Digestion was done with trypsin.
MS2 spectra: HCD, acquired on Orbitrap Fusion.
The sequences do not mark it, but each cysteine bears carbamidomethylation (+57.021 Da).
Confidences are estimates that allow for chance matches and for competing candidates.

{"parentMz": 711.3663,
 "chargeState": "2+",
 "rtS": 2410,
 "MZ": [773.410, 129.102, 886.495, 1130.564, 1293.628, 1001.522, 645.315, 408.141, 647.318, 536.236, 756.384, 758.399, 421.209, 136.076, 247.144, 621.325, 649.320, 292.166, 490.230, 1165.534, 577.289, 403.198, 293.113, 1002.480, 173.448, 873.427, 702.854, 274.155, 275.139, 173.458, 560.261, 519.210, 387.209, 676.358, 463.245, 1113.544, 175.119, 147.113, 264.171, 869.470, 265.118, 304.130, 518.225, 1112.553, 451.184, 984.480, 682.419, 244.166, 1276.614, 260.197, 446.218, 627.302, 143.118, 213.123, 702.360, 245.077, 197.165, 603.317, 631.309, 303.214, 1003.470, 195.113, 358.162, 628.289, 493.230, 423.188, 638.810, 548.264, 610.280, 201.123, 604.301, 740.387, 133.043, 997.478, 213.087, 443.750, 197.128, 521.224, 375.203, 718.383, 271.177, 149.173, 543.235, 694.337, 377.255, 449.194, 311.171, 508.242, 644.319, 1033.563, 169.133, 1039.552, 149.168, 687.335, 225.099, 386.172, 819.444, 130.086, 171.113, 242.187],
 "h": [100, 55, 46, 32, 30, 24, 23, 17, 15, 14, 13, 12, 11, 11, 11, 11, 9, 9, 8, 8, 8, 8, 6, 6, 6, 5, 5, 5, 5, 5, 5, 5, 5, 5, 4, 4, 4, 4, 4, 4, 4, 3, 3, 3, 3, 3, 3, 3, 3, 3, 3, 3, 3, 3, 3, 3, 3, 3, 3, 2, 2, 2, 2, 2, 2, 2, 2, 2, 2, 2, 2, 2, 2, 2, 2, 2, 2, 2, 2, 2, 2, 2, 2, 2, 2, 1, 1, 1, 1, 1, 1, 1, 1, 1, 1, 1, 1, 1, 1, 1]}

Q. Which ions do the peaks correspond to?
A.
147.113 → y(1)
303.214 → y(2)
463.245 → y(3)
577.289 → y(4)
676.358 → y(5)
773.410 → y(6)
387.209 → y(6)(2+)
886.495 → y(7)
443.750 → y(7)(2+)
1001.522 → y(8)
1130.564 → y(9)
1293.628 → y(10)
647.318 → y(10)(2+)
292.166 → b(2)
421.209 → b(3)
536.236 → b(4)
649.320 → b(5)
560.261 → b(9)(2+)
129.102 → y(1)-18
130.086 → y(1)-17
446.218 → y(3)-17
756.384 → y(6)-17
869.470 → y(7)-17
1112.553 → y(9)-18
1113.544 → y(9)-17
638.810 → y(10)-17(2+)
274.155 → b(2)-18
275.139 → b(2)-17
403.198 → b(3)-18
518.225 → b(4)-18
519.210 → b(4)-17
631.309 → b(5)-18
264.171 → a(2)
508.242 → a(4)
621.325 → a(5)
702.360 → prec-18(2+)
702.854 → prec-17(2+)
169.133 → internal-PV-28
197.128 → internal-PV
245.077 → internal-ED
265.118 → internal-YE-28
293.113 → internal-YE
311.171 → internal-PVN
358.162 → internal-EDL
408.141 → internal-YED
521.224 → internal-YEDL
627.302 → internal-PVNCR
133.043 → imm(C(cam))
136.076 → imm(Y)

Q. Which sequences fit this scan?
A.
* KYEDLPVNCRK [very high, 99%]

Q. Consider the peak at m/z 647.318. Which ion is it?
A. m/z: 647.318 | Ion: y(10)(2+) | Description: the last 10 residues (YEDLPVNCRK), charge 2+